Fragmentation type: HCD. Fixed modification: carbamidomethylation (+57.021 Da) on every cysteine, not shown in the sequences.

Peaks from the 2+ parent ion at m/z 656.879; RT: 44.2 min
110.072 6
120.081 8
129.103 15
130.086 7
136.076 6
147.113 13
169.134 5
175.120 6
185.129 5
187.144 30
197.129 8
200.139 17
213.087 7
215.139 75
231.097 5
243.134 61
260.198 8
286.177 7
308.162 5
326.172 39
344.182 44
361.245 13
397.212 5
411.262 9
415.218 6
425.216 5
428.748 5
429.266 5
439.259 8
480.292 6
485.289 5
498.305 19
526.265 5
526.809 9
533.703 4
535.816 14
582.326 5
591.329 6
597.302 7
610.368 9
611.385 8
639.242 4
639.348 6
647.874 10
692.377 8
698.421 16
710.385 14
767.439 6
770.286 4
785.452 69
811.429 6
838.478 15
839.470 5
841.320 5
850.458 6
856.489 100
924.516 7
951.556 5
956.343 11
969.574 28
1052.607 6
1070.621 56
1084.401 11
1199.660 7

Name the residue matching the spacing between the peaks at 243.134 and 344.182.
The residue matching the gap of 101.048 is threonine (T), residue mass 101.048.

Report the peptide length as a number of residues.
Residues: 12.

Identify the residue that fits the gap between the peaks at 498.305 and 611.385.
Peak-to-peak difference 113.080; matches leucine or isoleucine (L/I), residue mass 113.084.

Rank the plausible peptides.
LETLASSLHTLK
Chance of being right: 99%

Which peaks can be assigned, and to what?
imm H = 110.07, y1-H2O = 129.10, y1-NH3 = 130.09, y1 = 147.11, LA internal = 185.13, ET-H2O internal = 213.09, a2 = 215.14, ET internal = 231.10, b2 = 243.13, y2 = 260.20, TLA internal = 286.18, b3-H2O = 326.17, b3 = 344.18, y3 = 361.25, ETLA internal = 415.22, SSLH internal = 425.22, y8^2 = 428.75, b4-H2O = 439.26, y4-H2O = 480.29, y9^2 = 485.29, y4 = 498.31, y10-H2O^2 = 526.81, y10^2 = 535.82, y11-H2O^2 = 591.33, y5 = 611.39, precursor-H2O^2 = 647.87, y6 = 698.42, y7-H2O = 767.44, y7 = 785.45, y8-H2O = 838.48, y8-NH3 = 839.47, y8 = 856.49, y9-H2O = 951.56, y9 = 969.57, y10-H2O = 1052.61, y10 = 1070.62, y11 = 1199.66

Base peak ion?
m/z 856.489 is due to y8, that is, the last 8 residues (ASSLHTLK), charge 1+.

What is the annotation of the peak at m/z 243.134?
m/z 243.134 = b2; the first 2 residues (LE), charge 1+.

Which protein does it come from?
Leucine-rich repeat-containing protein 41 (LRRC41, Q15345), residues 188 to 199.

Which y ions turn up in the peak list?
y1, y2, y3, y4, y5, y6, y7, y8, y9, y10 and y11.